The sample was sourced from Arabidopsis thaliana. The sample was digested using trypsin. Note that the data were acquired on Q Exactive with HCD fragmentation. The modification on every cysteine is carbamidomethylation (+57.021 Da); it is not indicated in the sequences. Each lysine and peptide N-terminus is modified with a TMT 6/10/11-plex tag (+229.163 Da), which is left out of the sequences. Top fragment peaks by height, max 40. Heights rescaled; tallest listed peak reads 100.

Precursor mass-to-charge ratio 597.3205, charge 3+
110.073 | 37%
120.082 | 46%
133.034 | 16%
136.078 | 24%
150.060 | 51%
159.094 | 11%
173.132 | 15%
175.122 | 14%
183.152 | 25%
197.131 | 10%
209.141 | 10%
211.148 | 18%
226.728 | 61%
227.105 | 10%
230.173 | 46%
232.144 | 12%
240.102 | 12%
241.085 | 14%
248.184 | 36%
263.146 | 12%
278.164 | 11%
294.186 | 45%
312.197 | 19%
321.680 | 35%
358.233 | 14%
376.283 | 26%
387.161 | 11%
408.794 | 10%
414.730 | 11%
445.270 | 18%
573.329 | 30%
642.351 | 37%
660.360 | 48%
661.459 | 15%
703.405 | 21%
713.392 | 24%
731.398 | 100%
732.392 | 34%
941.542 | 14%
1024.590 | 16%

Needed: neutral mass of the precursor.
From (m/z − 1.00728) × 3 we get 1788.940 Da.

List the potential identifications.
QSQSAPLTVEEQIM (0.99)

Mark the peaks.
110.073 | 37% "?"
120.082 | 46% "?"
133.034 | 16% "?"
136.078 | 24% "?"
150.060 | 51% "y(1)"
159.094 | 11% "?"
173.132 | 15% "?"
175.122 | 14% "?"
183.152 | 25% "?"
197.131 | 10% "?"
209.141 | 10% "?"
211.148 | 18% "?"
226.728 | 61% "?"
227.105 | 10% "?"
230.173 | 46% "intact tag"
232.144 | 12% "?"
240.102 | 12% "?"
241.085 | 14% "?"
248.184 | 36% "?"
263.146 | 12% "y(2)"
278.164 | 11% "?"
294.186 | 45% "PLT-H2O internal"
312.197 | 19% "PLT internal"
321.680 | 35% "?"
358.233 | 14% "b(1)"
376.283 | 26% "?"
387.161 | 11% "EEQ internal"
408.794 | 10% "?"
414.730 | 11% "?"
445.270 | 18% "b(2)"
573.329 | 30% "b(3)"
642.351 | 37% "b(4)-H2O"
660.360 | 48% "b(4)"
661.459 | 15% "?"
703.405 | 21% "a(5)"
713.392 | 24% "b(5)-H2O"
731.398 | 100% "b(5)"
732.392 | 34% "b(5) isotope"
941.542 | 14% "b(7)"
1024.590 | 16% "b(8)-H2O"

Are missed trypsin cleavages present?
Zero.

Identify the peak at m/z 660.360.
mz=660.360; ion=b(4); description=the first 4 residues (QSQS), charge 1+

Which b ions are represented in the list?
b1, b2, b3, b4, b5 and b7.